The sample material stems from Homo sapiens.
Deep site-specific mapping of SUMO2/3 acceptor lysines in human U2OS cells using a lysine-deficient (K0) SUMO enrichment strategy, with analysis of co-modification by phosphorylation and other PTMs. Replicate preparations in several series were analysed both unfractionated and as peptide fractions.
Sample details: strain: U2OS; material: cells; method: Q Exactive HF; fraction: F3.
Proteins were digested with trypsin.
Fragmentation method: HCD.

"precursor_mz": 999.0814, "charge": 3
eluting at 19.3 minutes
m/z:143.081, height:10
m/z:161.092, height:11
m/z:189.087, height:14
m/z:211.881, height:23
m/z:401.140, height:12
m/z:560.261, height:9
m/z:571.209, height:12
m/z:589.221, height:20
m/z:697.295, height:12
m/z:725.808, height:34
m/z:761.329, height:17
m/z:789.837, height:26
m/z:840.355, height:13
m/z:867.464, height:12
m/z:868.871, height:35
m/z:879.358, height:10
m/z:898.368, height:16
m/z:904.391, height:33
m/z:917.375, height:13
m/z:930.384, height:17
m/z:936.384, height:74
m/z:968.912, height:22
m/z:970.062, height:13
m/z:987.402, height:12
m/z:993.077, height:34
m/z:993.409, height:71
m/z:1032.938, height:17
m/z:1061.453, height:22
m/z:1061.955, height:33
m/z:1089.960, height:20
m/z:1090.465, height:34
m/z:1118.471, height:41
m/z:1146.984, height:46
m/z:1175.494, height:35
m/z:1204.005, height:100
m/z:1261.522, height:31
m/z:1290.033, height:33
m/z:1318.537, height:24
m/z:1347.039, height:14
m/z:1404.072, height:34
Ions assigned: 560.26 is y10++ | 697.30 is y13++ | 725.81 is y14++ | 761.33 is y15++ | 789.84 is y16++ | 840.36 is y17++ | 868.87 is y18++ | 904.39 is y19++ | 968.91 is y20++ | 1032.94 is y22++ | 1061.45 is y23++ | 1089.96 is y24++ | 1118.47 is y25++ | 1146.98 is y26++ | 1175.49 is y27++ | 1204.01 is y28++ | 1261.52 is y29++ | 1290.03 is y30++ | 1318.54 is y31++ | 1347.04 is y32++ | 917.38 is y33+++ | 1404.07 is y34++ | 936.38 is y34+++ | 970.06 is y35+++ | 189.09 is b2 | 589.22 is b8 | 571.21 is b8-H2O | 161.09 is a2 | 993.08 is precursor-H2O+++ | 993.41 is precursor-NH3+++ | 1061.96 is y23++ 13C | 1090.47 is y24++ 13C
Proposed peptide: STGGGGGDGGGGGGGAEAGTGAGGGC[+57.0215]GSC[+57.0215]C[+57.0215]PGGLRR
Estimated confidence: 0.99
Alternative assignments: n/a
Formula: C110H179N45O48S3
Cleavages seen: 23 of 35
Protein: Zinc finger protein 282 (ZNF282, Q9UDV7)
Neutral mass: 2994.222 Da
Stretches of unproven order: G15-A16, G24-C26, G27-R36